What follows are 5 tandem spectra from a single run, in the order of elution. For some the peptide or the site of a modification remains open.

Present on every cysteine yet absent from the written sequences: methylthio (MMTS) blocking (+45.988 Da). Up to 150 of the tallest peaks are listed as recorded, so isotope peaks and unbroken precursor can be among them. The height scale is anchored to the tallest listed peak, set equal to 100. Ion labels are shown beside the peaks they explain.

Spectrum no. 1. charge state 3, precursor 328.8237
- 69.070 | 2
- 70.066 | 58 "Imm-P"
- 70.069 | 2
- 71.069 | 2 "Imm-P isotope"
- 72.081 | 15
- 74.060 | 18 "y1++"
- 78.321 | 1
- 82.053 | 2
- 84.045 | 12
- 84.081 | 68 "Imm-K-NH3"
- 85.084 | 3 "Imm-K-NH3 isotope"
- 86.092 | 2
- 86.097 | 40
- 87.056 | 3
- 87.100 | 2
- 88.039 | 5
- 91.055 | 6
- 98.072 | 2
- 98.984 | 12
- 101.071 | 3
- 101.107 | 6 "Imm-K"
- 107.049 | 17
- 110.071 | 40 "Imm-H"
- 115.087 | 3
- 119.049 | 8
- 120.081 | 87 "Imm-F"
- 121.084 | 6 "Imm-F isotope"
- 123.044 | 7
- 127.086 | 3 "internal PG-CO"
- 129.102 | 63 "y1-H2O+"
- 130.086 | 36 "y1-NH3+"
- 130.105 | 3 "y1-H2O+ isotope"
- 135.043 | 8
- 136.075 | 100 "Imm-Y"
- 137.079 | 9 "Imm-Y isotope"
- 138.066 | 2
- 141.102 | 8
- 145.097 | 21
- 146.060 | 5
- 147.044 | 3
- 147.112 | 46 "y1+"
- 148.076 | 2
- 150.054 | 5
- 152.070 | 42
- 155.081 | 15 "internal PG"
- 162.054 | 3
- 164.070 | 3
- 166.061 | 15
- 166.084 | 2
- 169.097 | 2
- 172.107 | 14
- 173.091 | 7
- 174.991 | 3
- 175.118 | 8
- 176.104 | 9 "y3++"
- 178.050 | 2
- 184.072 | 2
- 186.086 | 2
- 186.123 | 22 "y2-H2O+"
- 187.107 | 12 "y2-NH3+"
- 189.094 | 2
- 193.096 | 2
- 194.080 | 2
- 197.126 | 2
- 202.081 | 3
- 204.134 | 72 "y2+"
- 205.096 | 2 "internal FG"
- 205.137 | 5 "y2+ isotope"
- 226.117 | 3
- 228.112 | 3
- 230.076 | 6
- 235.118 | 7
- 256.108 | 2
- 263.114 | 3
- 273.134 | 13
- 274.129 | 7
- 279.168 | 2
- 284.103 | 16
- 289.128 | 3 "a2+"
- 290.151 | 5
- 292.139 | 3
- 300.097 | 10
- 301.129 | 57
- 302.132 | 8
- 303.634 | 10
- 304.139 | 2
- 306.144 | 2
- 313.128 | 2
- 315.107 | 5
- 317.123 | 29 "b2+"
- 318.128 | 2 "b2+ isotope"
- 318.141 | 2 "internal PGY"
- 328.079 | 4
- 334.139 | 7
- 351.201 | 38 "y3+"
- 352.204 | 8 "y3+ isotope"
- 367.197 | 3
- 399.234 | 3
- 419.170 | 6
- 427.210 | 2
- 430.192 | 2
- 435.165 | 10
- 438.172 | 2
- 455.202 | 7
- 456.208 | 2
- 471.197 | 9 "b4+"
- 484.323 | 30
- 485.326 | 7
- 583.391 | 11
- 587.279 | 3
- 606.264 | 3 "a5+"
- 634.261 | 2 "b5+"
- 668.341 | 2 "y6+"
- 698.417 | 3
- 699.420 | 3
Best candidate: YH(+15.99)PGYFGK
Confidence: outside chance, 30%
Lower-ranked matches: YHP(+15.99)GYFGK (outside chance, 20%)
The fragments leave the site open.

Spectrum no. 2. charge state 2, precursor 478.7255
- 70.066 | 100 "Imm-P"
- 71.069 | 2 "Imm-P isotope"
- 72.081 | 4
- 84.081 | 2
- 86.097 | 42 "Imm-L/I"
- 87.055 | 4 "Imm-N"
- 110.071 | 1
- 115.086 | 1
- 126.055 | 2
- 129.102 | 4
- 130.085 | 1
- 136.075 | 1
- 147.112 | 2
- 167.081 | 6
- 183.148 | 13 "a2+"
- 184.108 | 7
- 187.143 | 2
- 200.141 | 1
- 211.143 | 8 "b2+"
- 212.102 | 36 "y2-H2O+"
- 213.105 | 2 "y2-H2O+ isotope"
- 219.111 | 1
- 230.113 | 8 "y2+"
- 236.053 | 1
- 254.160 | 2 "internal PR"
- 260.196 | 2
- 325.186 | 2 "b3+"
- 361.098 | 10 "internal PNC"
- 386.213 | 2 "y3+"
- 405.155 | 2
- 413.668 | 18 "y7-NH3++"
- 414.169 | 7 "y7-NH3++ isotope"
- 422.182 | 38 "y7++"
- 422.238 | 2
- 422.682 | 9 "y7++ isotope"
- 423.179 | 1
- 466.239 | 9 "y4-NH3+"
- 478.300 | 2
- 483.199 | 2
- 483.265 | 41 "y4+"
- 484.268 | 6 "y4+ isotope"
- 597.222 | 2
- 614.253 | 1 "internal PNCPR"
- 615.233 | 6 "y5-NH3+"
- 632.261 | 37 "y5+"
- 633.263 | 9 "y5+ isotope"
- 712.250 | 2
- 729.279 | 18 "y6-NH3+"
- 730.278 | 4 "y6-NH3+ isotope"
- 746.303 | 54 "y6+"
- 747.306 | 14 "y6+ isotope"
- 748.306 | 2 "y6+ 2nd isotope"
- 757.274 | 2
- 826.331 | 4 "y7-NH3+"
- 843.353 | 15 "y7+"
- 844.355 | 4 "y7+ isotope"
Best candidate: LPNCPRPN
Confidence: secure, 99%
Lower-ranked matches: none found
Mass error: -0.4 ppm
Order taken from the database: P7-N8

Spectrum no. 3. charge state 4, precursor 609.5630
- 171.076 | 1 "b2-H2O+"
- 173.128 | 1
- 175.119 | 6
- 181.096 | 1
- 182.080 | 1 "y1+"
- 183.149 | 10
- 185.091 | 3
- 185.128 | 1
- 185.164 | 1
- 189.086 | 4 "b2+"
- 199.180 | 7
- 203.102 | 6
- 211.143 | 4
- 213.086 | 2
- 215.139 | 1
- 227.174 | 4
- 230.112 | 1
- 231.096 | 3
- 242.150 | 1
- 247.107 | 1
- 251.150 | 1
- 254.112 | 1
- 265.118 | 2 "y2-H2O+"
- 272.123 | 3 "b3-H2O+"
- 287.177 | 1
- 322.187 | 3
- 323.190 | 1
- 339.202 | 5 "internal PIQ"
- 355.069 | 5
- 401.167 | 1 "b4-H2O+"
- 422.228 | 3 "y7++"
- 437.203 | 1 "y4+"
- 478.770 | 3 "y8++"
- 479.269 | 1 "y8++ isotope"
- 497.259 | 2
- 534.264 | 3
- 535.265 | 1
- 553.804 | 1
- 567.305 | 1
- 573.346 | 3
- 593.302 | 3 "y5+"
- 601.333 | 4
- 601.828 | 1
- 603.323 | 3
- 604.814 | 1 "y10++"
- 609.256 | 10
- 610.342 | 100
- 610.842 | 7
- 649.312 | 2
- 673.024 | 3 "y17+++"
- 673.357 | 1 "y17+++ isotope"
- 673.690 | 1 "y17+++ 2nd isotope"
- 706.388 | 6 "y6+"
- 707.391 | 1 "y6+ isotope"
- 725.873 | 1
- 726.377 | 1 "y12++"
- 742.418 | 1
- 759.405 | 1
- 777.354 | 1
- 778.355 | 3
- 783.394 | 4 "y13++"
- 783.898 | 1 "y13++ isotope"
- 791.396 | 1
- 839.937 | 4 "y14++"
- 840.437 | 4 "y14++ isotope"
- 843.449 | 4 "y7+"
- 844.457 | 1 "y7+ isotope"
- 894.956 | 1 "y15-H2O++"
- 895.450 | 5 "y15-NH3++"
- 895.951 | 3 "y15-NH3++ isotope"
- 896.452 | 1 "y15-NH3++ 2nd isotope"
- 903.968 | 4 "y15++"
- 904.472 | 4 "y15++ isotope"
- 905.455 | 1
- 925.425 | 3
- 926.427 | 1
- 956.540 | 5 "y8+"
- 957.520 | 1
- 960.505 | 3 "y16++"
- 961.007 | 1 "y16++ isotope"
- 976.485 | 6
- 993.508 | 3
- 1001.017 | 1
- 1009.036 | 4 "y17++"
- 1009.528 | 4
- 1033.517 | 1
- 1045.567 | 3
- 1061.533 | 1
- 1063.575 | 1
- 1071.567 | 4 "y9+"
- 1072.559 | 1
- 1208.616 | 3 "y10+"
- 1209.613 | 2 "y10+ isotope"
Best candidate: STTEPIQLNN(+0.98)KHDLHLRPGTY
Confidence: favoured, 70%
Lower-ranked matches: STTEPIQLN(+0.98)NKHDLHLRPGTY (outside chance, 25%)
The fragments leave the site open.

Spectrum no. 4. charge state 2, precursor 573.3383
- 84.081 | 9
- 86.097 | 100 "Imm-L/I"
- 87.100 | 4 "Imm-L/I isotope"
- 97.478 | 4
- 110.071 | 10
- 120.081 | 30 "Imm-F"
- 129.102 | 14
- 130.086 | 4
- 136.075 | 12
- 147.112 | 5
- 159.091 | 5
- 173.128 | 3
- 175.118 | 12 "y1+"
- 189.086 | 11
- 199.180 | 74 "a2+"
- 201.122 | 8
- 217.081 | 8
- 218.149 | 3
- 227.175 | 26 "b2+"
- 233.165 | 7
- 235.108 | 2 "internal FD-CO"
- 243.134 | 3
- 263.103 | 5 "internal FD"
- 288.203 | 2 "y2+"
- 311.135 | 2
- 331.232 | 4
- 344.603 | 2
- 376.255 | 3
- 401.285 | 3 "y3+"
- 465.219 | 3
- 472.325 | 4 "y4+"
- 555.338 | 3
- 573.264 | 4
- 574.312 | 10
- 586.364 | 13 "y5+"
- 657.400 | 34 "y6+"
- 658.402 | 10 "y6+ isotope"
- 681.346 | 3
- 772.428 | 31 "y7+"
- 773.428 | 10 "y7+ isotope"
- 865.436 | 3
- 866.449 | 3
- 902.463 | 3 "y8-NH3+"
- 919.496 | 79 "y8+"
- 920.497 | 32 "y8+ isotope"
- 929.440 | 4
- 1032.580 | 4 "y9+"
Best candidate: LLFDANAILR
Confidence: secure, 99%
Lower-ranked matches: none found
Mass error: +1.4 ppm
Order taken from the database: none

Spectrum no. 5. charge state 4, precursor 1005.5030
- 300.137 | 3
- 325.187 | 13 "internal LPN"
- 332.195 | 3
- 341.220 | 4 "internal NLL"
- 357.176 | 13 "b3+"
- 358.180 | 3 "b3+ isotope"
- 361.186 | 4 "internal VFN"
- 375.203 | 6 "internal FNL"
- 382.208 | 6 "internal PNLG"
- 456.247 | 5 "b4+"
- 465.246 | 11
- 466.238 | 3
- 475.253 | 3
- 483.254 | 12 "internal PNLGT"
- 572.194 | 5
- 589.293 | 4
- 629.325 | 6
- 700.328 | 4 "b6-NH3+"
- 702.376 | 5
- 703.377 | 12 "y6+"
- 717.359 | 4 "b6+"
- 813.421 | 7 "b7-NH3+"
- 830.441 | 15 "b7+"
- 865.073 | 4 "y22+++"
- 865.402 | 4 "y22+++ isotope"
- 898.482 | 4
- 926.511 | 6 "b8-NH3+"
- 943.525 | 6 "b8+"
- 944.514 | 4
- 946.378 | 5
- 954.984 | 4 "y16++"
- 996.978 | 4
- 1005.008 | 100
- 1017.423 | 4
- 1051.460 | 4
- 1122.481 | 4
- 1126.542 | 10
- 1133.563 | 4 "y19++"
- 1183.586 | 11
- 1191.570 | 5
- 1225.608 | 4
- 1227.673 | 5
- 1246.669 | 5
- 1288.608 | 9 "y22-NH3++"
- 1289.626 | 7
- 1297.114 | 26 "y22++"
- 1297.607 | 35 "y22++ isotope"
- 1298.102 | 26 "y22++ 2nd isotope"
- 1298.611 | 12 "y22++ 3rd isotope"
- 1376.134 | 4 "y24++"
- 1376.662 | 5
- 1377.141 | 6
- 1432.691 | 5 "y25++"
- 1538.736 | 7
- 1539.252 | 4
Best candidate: LQDVFNLLPNLGTPDDDEIDVENHDRINISNNLQK as its M+1 isotope
Confidence: favoured, 80%
Lower-ranked matches: LQDVFNLLPN(+0.98)LGTPDDDEIDVENHDRINISNNLQK (outside chance, 10%)
The 1 Da shift has two readings: isotope or deamidation.

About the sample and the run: Species sampled: Saccharomyces cerevisiae. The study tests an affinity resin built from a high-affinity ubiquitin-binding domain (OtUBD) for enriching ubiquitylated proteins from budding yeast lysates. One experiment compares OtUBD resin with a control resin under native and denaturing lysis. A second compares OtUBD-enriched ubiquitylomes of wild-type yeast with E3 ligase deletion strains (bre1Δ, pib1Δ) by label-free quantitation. Conditions of this sample: material: whole cell lysate, affinity pulldown eluate; medium: YPD; time: mid-exponential phase. Proteins were proteolysed with trypsin. What were the spectra measured on? Q Exactive.